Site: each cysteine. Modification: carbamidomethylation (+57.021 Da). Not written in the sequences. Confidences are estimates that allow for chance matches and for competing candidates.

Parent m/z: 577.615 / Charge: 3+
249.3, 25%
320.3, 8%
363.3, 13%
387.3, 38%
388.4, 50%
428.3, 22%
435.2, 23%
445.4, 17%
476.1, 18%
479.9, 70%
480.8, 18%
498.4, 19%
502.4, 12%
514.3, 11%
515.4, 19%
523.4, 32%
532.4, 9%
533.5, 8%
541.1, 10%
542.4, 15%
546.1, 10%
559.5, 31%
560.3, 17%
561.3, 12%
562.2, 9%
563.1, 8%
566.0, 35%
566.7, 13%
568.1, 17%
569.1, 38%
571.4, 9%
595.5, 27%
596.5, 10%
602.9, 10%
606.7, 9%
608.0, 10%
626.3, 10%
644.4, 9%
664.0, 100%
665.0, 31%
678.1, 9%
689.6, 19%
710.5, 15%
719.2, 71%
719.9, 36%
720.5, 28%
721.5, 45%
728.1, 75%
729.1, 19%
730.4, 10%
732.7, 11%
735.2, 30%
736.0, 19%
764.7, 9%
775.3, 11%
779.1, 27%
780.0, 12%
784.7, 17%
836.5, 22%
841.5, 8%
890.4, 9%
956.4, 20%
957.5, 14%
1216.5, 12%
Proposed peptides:
#1 YLQHWLDMEKPDR (99%)
Monoisotopic mass: 1729.8246 Da
Explained intensity: 39%
Bond coverage: 12 of 12
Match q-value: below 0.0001
Residues the ladder does not order: none
What each peak is: y10++ (664.0), y11++ (728.1), y6++ (388.4), b11++ (721.5), y3+ (387.3), y12+++ (523.4), y9++ (595.5), b12++ (779.1), b7+ (956.4), y4+ (515.4), y12++ (784.7), b4+ (542.4), b7+ isotope (957.5), y8++ (502.4), b9+ (1216.5), y6+ (775.3), y5-H2O+ (626.3), y5+ (644.4), y7+ (890.4), b6+ (841.5)

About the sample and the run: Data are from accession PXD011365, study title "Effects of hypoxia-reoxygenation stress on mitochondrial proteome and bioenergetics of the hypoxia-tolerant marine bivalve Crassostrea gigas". The sample analysed here came from Magallana gigas. Sample conditions: material: gill mitochondria; extract: phosphoprotein-enriched mitochondrial proteins. Protease for the digest: trypsin. Fragments were measured at unit resolution, so match them within 0.5 m/z.